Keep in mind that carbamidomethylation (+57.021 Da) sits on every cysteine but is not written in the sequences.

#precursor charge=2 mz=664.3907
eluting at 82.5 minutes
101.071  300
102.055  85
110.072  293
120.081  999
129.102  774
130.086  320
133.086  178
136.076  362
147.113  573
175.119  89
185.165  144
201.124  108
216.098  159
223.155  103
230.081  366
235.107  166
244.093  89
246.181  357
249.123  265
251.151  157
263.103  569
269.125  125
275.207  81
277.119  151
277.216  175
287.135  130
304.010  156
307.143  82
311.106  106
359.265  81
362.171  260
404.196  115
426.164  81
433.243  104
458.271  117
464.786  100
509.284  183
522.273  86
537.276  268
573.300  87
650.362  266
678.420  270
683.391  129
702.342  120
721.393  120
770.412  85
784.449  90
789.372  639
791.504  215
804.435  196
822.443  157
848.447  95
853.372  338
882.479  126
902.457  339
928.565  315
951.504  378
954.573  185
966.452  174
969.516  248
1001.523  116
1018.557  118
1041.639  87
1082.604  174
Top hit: ASQLHIATFIVK [0.99]
Modified residues: none; Formula: C62H102N16O16; Calculated monoisotopic mass: 1326.7660 Da; Explained intensity: 55%; Cleavages seen: 9 of 11; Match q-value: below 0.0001; From protein: Type III restriction enzyme, res subunit (HCBAA847_2192, A0AAI8MKW2); Species: Helicobacter cinaedi; Order taken from the database: A1-Q3
Matched peaks: 101.071 -> Q immonium | 110.072 -> H immonium | 120.081 -> F immonium | 129.102 -> y1-H2O | 130.086 -> y1-NH3 | 147.113 -> y1 | 216.098 -> int. SQ | 223.155 -> int. LH-CO | 246.181 -> y2 | 249.123 -> int. TF | 251.151 -> int. LH | 269.125 -> b3-H2O | 287.135 -> b3 | 359.265 -> y3 | 433.243 -> int. IATF | 464.786 -> y8(2+) | 509.284 -> a5 | 537.276 -> b5 | 650.362 -> b6 | 678.420 -> y6 | 721.393 -> b7 | 791.504 -> y7 | 804.435 -> b8-H2O | 822.443 -> b8 | 928.565 -> y8 | 951.504 -> b9-H2O | 969.516 -> b9 | 1041.639 -> y9 | 1082.604 -> b10

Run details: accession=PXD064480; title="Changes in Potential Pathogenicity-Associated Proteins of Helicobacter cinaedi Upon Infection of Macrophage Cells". The sample was sourced from Helicobacter cinaedi CCUG 18818 = ATCC BAA-847. Sample conditions: strain: ATCC BAA-847. The peptides come from proteins digested with trypsin. The data come from Q Exactive HF.